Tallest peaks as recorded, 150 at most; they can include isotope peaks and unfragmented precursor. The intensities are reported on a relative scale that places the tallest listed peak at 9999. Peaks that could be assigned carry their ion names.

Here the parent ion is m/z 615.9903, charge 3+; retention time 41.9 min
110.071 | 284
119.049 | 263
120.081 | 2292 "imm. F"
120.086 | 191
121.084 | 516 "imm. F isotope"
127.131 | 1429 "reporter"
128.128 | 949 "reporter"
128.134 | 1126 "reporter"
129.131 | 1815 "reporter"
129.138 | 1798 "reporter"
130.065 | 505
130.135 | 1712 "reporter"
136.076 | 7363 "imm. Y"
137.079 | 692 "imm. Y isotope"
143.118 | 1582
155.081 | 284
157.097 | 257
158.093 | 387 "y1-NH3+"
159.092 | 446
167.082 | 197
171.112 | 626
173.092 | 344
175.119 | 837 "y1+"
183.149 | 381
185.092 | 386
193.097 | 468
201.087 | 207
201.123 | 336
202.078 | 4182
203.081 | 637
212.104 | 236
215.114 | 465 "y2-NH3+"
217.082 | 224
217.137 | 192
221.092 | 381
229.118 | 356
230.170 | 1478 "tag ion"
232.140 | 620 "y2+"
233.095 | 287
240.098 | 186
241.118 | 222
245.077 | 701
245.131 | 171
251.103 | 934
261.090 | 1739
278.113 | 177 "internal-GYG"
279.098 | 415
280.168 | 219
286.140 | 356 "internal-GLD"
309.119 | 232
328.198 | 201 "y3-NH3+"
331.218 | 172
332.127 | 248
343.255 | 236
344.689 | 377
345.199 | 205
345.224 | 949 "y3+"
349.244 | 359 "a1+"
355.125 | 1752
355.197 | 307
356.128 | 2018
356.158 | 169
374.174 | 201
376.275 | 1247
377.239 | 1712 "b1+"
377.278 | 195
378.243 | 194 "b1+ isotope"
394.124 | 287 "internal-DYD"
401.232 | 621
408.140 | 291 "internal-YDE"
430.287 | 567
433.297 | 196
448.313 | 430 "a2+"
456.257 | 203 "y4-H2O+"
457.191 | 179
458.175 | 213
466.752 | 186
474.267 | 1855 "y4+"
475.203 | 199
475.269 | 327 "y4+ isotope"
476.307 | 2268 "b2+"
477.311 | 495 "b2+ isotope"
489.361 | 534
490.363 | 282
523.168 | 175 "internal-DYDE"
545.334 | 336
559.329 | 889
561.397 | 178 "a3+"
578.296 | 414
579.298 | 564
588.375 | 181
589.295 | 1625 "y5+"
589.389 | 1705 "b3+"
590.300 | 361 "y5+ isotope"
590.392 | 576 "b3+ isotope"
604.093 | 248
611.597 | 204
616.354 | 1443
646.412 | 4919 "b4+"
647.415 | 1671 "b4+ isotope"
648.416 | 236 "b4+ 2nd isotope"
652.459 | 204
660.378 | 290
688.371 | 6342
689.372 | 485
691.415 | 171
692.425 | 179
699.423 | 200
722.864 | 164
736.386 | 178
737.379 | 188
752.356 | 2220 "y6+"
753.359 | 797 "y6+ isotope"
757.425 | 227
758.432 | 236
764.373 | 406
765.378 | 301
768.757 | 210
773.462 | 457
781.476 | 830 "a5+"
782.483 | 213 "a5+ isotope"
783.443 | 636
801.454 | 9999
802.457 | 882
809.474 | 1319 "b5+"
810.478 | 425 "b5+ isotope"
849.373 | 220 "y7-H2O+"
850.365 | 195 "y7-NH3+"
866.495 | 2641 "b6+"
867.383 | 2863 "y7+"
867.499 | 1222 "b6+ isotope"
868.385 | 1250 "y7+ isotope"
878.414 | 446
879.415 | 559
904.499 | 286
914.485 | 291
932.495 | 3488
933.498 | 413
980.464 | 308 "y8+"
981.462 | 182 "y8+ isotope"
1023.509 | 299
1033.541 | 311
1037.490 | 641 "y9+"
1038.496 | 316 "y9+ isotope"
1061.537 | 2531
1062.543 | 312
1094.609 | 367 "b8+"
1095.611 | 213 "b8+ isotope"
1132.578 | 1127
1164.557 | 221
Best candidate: (tmt)-FVLGYGLDYDELGR, 0.99
Modifications: a TMT 6/10/11-plex tag on the N-terminus
Monoisotopic mass: 1844.9512 Da
Explained intensity: 49%
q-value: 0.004
Precursor neutral mass: 1844.949 Da
Order taken from the database: none

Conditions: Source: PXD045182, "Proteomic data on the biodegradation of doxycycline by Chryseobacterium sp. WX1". Taxonomy: Chryseobacterium sp. P567. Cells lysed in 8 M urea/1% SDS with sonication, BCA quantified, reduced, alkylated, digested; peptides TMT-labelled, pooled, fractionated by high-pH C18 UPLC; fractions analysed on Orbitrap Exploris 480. Cleavage enzyme: trypsin. Acquisition details: instrument Orbitrap Exploris 480, fragmentation HCD.